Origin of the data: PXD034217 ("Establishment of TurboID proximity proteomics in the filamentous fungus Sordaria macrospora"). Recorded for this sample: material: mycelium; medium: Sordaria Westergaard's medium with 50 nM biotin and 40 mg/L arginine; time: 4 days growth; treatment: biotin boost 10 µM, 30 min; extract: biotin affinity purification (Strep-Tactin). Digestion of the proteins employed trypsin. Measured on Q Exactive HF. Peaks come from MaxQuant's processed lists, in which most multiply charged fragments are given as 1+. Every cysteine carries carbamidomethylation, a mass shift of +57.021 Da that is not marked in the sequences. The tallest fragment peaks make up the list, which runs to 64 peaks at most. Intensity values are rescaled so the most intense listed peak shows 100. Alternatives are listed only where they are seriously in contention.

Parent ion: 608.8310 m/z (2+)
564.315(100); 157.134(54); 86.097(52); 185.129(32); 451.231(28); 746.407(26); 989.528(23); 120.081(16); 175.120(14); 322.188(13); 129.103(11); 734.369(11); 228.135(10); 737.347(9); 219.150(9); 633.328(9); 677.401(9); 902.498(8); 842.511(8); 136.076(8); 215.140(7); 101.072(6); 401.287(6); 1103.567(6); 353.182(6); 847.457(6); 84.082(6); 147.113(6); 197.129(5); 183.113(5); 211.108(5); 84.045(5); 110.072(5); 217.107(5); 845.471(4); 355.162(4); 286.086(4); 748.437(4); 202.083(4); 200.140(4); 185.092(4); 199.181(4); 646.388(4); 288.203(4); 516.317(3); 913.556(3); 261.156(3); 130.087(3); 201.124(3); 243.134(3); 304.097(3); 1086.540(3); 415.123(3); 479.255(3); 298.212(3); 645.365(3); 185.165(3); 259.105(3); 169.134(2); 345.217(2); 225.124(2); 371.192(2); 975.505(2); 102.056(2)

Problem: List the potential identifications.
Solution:
1. INSGVTEDLIR, probability 99%

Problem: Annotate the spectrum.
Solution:
84.045,imm. E-H2O
86.097,imm. L/I
102.056,imm. E
175.120,y1
200.140,a2
211.108,b2-NH3
228.135,b2
259.105,int. NSG
288.203,y2
355.162,b4-NH3
401.287,y3
516.317,y4
645.365,y5
746.407,y6
845.471,y7
902.498,y8
989.528,y9
1086.540,y10-NH3
1103.567,y10